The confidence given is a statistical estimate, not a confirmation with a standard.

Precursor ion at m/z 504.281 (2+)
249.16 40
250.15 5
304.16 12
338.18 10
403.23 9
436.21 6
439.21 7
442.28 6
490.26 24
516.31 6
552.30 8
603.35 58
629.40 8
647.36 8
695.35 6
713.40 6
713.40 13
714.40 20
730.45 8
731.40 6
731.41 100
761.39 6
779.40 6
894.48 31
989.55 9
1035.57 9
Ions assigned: 304.16 = y2+; 403.23 = y3+; 490.26 = y4+; 603.35 = y5+; 731.40 = y6+; 894.48 = y7+; 713.40 = y6-H2O+; 249.16 = a2+
Call: LYQLSVER
Confidence: almost certain, 99%
Chemical formula: C45H74N12O14 | Share of listed intensity explained: 44% | Backbone bonds with an ion: 6 of 7 | Order not shown by the fragments: E7-R8

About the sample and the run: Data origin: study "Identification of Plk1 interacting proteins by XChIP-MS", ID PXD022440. The sample material stems from Xenopus laevis. The sample: material: chromatin immunoprecipitate from sperm nuclei replicated in egg extract; extract: formaldehyde cross-linked chromatin immunoprecipitation, in-gel tryptic digest. Digestion: trypsin. What were the spectra measured on? TripleTOF 4600.